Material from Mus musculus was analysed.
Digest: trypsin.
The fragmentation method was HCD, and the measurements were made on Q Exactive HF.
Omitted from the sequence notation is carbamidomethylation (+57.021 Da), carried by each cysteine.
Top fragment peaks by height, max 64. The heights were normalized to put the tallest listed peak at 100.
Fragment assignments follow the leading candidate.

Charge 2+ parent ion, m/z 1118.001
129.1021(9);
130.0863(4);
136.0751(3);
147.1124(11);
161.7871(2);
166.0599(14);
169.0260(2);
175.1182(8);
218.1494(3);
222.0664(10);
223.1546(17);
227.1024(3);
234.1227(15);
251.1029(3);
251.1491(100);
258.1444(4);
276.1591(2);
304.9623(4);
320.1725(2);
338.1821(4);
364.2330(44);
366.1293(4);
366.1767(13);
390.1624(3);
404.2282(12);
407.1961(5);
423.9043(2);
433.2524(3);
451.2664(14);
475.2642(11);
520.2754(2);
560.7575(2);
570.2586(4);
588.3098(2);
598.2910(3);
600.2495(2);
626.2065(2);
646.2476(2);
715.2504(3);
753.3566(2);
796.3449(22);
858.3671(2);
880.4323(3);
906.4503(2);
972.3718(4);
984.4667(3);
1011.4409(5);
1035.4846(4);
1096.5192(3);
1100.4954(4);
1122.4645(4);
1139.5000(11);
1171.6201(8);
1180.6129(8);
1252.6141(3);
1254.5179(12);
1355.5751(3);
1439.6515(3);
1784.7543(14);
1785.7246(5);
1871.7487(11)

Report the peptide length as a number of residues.
Peptide length = 19 residues.

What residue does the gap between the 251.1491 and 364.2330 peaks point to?
The interval measures 113.0839 and matches leucine or isoleucine (L/I), residue mass 113.0841.

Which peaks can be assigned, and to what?
m/z 129.10: y1-H2O
m/z 130.09: y1-NH3
m/z 136.08: imm Y
m/z 147.11: y1
m/z 223.15: a2
m/z 227.10: int. PE
m/z 251.15: b2
m/z 258.14: y2-H2O
m/z 276.16: y2
m/z 320.17: int. HIS-H2O
m/z 338.18: int. HIS
m/z 364.23: b3
m/z 390.16: y3-NH3
m/z 407.20: y3
m/z 433.25: b4-H2O
m/z 451.27: b4
m/z 570.26: y4
m/z 646.25: int. PSNMTN[Deamidated]
m/z 796.34: y6
m/z 880.43: b8
m/z 1011.44: y8
m/z 1096.52: b10
m/z 1122.46: y9-NH3
m/z 1139.50: y9
m/z 1254.52: y10
m/z 1355.58: y11
m/z 1439.65: b13
m/z 1784.75: y15
m/z 1871.75: y16

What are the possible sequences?
LHISPSNMTN[Deamidated]QNTPEYMEK
Estimated confidence: high, 99%

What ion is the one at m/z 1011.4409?
The peak at m/z 1011.4409 comes from y8, that is, the last 8 residues (NTPEYMEK), charge 1+.

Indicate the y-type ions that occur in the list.
y1, y2, y3, y4, y6, y8, y9, y10, y11, y15 and y16.